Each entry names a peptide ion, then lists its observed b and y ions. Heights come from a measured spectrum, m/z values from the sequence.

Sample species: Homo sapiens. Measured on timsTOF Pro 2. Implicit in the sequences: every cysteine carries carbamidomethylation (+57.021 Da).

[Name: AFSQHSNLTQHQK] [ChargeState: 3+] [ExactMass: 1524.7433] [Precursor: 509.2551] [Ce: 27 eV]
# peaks
219.113   17 b2
275.171   23 y2
306.145   36 b3
321.172   38 y5(2+)
386.672   40 b7(2+)
412.230   26 y3
434.203   7 b4
540.289   35 y4
546.781   74 y9(2+)
610.810   41 y10(2+)
626.297   37 b11(2+)
641.337   32 y5
654.326   69 y11(2+)
658.294   18 b6
727.860   100 y12(2+)
772.337   28 b7
868.464   18 y7
885.421   8 b8
955.496   20 y8
1092.554   30 y9
$$$$

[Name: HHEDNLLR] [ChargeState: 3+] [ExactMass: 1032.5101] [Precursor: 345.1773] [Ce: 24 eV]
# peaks
202.587   51 b3(2+)
260.101   58 b4(2+)
275.125   63 b2
288.203   100 y2
317.122   61 b5(2+)
401.287   88 y3
404.168   47 b3
515.330   40 y4
519.195   45 b4
633.238   46 b5
759.400   24 y6
$$$$

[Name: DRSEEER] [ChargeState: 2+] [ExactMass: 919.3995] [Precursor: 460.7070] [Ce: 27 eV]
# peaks
304.162   71 y2
433.204   41 y3
488.210   60 b4
562.247   62 y4
617.253   33 b5
649.279   100 y5
746.295   38 b6
$$$$

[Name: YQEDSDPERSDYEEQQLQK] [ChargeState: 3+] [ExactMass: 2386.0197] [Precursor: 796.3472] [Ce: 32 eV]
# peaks
275.171   100 y2
292.129   67 b2
388.255   57 y3
516.314   16 y4
604.247   73 b10(2+)
738.258   45 b6
743.292   57 b12(2+)
825.392   69 y13(2+)
926.421   36 y15(2+)
983.935   40 y16(2+)
1000.393   75 b16(2+)
1048.456   93 y17(2+)
1120.964   55 b18(2+)
$$$$

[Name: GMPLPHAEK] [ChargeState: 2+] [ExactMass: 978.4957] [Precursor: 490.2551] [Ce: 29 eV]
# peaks
276.155   26 y2
347.193   32 y3
484.251   44 y4
581.304   100 y5
694.388   16 y6
791.441   60 y7
$$$$

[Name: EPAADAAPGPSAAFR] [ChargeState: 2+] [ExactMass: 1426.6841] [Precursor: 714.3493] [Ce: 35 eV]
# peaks
227.103   13 b2
298.140   7 b3
322.187   13 y2
369.177   10 b4
393.224   13 y3
464.262   11 y4
484.204   14 b5
551.294   6 y5
555.241   27 b6
626.278   59 b7
648.346   21 y6
705.368   19 y7
723.331   3 b8
802.421   100 y8
873.458   31 y9
944.495   3 y10
1035.474   9 b12
1059.522   9 y11
1106.511   3 b13
1130.559   7 y12
1201.596   6 y13
$$$$

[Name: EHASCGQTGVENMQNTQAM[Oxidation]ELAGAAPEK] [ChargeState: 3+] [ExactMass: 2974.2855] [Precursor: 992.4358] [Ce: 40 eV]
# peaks
338.146   32 b3
373.208   100 y3
444.245   35 y4
515.282   16 y5
585.209   19 b5
635.759   39 b12(2+)
643.341   9 y7
666.827   22 y13(2+)
756.425   17 y8
765.309   28 b14(2+)
871.336   21 b8
872.854   32 b16(2+)
910.419   17 y17(2+)
928.358   31 b9
972.402   28 b18(2+)
1027.426   8 b10
1103.509   8 y21(2+)
1103.540   8 y11
1302.050   30 b25(2+)
$$$$

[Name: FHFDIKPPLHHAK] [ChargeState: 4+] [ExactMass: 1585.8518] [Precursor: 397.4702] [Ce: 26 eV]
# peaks
285.135   92 b2
351.706   94 y6(2+)
355.209   67 y3
492.268   33 y4
547.230   44 b4
578.335   68 y10(2+)
605.352   71 y5
660.314   38 b5
702.405   100 y6
799.457   16 y7
$$$$

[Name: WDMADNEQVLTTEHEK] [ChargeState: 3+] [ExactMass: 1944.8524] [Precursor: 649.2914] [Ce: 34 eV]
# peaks
302.114   33 b2
413.214   100 y3
619.218   56 b5
643.305   43 y5
721.842   24 y12(2+)
733.261   12 b6
744.352   40 y6
822.880   33 y14(2+)
857.436   85 y7
862.304   46 b7
956.505   11 y8
990.362   47 b8
$$$$

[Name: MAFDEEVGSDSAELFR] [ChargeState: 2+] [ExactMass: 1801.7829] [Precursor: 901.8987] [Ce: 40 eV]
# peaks
322.187   45 y2
435.271   41 y3
465.180   27 b4
564.314   46 y4
594.223   61 b5
635.351   68 y5
723.265   64 b6
822.334   61 b7
837.410   13 y7
924.442   12 y8
966.387   49 b9
981.464   100 y9
1080.532   67 y10
1081.414   48 b10
$$$$

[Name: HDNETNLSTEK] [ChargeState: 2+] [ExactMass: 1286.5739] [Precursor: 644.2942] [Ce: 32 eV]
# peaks
253.093   50 b2
276.155   40 y2
367.136   48 b3
377.203   20 y3
464.235   100 y4
496.179   46 b4
577.319   48 y5
597.226   20 b5
691.362   44 y6
711.269   92 b6
792.410   42 y7
921.452   42 y8
1035.495   44 y9
1150.522   22 y10
$$$$

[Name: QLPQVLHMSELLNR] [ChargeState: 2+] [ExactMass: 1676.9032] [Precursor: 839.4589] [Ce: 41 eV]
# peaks
242.150   66 b2
339.203   31 b3
402.246   43 y3
566.330   62 b5
644.373   35 y5
679.414   100 b6
731.405   49 y6
816.473   16 b7
862.445   71 y7
947.513   47 b8
999.504   32 y8
1112.588   15 y9
$$$$

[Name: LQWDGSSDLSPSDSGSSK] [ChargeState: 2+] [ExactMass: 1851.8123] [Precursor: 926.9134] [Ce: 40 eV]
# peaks
234.145   9 y2
242.150   100 b2
378.198   9 y4
428.229   42 b3
465.230   54 y5
543.256   24 b4
580.257   19 y6
600.278   23 b5
687.310   9 b6
764.342   28 y8
851.374   26 y9
889.369   9 b8
964.458   9 y10
1002.453   11 b9
1089.485   10 b10
1166.517   21 y12
1253.549   11 y13
$$$$

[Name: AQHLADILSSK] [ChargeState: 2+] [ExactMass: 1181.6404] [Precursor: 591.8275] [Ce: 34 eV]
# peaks
234.145   18 y2
321.177   70 y3
337.162   99 b3
434.261   37 y4
450.246   47 b4
521.283   33 b5
547.345   31 y5
636.310   22 b6
662.372   42 y6
733.409   100 y7
749.394   45 b7
846.493   70 y8
862.478   9 b8
949.510   9 b9
983.552   9 y9
1036.542   10 b10
$$$$